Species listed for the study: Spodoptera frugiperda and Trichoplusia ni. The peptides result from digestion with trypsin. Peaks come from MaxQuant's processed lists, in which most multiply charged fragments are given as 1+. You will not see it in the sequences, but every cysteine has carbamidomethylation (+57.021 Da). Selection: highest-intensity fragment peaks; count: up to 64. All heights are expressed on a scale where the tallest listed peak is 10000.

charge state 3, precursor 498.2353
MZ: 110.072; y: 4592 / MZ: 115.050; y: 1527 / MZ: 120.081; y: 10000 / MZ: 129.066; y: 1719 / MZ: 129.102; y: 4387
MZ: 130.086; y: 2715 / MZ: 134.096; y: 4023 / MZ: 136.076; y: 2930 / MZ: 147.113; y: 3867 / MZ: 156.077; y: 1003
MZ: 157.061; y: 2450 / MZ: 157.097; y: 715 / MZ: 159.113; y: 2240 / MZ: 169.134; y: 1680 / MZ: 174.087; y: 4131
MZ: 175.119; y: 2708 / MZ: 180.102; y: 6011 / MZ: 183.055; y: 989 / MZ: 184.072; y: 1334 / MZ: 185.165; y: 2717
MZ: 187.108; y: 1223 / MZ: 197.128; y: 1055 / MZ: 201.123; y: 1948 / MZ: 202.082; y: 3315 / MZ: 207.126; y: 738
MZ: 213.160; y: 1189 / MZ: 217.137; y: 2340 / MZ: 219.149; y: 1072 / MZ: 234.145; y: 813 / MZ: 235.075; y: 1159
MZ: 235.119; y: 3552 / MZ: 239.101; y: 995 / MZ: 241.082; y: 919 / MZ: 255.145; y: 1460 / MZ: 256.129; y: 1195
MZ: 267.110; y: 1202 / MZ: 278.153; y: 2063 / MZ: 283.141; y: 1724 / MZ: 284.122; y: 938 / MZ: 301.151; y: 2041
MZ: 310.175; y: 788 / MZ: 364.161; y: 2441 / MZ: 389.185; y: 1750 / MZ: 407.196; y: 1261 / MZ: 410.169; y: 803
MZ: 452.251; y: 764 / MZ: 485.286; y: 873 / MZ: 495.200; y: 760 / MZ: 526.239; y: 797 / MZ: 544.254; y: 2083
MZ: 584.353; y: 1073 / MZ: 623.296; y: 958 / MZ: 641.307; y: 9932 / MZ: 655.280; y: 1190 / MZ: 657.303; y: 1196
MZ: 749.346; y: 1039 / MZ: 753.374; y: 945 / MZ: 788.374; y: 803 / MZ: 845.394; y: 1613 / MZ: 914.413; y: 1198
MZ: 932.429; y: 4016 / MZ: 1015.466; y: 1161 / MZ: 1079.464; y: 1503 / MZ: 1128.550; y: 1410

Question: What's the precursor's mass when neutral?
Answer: 1491.684 Da, which is the difference m/z − 1.00728 multiplied by 3.

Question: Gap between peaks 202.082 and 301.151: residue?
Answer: With a residue mass of 99.068, valine (V) matches the gap of 99.069.

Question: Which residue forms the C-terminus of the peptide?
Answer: Lysine, written K.

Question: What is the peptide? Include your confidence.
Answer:
  NSVLM(+15.99)SGFPHEMK (probable, 85%)
  NSVIM(+15.99)SGFPHEMK (unlikely, 15%)
The sequence fits with Ile and with Leu.

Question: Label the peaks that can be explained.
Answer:
  120.081 immonium F
  641.307 y_5+
  110.072 immonium H
  129.102 y_1-H2O+
  174.087 a_2+
  932.429 y_8+
  147.113 y_1+
  235.119 internal-PH
  202.082 b_2+
  185.165 internal-VL-CO
  130.086 y_1-NH3+
  364.161 internal-PHE
  159.113 internal-SV-CO
  544.254 y_4+
  278.153 y_2+
  301.151 b_3+
  389.185 y_3-H2O+
  283.141 b_3-H2O+
  845.394 y_7+
  1079.464 y_9+
  1128.550 y_10-CH4SO+
  184.072 b_2-H2O+
  407.196 y_3+
  187.108 internal-SV
  267.110 internal-HE
  914.413 y_8-H2O+
  213.160 internal-VL
  1015.466 y_9-CH4SO+
  235.075 internal-M(+15.99)S
  623.296 y_5-H2O+
  284.122 b_3-NH3+
  788.374 y_6+
  526.239 y_4-H2O+
  495.200 internal-PHEM

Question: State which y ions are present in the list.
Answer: y1, y2, y3, y4, y5, y6, y7, y8 and y9.

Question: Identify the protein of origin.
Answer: AMP deaminase (LOC118275826, A0A9R0DQN1, Spodoptera frugiperda), residues 702 to 714 (not unique: other genes encoding it, 8).

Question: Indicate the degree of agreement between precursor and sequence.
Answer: Theory gives m/z 498.2356; the error is then -0.6 ppm.